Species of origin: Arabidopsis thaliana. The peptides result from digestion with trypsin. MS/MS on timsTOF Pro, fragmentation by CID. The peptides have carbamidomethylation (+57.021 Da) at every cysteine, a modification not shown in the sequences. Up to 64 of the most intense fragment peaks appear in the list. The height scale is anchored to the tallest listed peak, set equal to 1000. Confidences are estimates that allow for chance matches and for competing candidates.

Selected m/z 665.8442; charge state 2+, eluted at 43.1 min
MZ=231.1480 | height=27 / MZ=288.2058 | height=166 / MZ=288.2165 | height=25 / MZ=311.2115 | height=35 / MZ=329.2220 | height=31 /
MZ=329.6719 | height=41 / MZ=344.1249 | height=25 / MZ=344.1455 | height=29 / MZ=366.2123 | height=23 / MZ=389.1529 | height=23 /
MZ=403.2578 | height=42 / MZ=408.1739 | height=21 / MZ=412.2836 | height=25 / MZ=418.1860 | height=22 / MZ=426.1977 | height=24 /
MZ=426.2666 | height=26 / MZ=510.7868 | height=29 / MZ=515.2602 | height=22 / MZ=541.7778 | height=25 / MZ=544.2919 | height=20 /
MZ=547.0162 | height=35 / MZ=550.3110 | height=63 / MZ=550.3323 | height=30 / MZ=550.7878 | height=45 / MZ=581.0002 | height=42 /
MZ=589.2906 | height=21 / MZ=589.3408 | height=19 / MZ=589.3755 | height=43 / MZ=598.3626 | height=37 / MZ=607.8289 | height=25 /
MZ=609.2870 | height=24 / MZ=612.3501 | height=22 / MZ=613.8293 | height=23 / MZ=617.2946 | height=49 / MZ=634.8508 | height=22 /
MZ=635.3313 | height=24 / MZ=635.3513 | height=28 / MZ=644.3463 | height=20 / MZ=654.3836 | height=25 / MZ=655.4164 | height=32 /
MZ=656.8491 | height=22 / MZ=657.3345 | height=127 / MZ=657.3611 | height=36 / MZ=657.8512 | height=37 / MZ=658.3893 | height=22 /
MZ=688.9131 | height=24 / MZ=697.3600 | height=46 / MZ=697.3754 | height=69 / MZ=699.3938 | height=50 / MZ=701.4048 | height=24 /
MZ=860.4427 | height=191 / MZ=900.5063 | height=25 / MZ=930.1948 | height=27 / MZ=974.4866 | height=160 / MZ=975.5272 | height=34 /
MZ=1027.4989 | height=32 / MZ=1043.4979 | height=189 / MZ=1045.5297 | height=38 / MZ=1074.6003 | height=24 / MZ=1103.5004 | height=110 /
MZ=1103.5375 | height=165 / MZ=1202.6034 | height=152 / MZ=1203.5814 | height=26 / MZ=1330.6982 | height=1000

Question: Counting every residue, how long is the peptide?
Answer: The peptide is 10 residues long.

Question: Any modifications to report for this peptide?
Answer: Nope.

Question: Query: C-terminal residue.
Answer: Arginine, written R.

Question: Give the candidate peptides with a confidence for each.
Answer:
#1 KVENYFFDIR | 99%

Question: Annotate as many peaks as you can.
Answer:
y2 288.2058
y4 550.3110
y5 697.3754
y6 860.4427
y7 974.4866
y8 1103.5375
y9 1202.6034
b8 1043.4979
b5-NH3 617.2946
a3 329.2220
parent-H2O++ 656.8491
parent-NH3++ 657.3345
parent 1330.6982